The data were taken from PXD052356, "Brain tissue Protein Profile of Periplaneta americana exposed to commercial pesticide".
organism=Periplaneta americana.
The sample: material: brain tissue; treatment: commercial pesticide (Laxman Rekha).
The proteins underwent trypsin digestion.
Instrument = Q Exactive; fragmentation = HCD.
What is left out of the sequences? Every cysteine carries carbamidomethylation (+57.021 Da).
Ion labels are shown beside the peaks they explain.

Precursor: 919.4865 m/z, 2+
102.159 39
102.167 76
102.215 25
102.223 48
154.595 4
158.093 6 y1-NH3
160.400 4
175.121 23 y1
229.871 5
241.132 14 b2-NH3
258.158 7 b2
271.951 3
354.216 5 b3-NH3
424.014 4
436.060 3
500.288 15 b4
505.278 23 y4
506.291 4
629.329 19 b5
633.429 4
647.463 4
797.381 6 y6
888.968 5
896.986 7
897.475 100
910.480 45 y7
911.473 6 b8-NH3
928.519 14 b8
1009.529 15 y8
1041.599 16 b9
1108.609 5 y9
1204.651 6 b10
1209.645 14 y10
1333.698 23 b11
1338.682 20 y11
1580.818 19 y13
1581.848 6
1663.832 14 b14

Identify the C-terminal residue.
Arginine (R)

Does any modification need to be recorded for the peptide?
No.

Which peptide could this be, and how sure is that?
TRLEETVVLYETTQR
Estimated probability: 99%
Alternative assignments: n/a

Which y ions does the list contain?
y1, y4, y6, y7, y8, y9, y10, y11 and y13.

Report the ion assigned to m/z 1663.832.
What appears at m/z 1663.832 is b14, namely the first 14 residues (TRLEETVVLYETTQ), charge 1+.

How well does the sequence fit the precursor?
The theoretical m/z is 919.4863, which gives an error of +0.2 ppm.

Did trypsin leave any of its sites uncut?
1: after R2.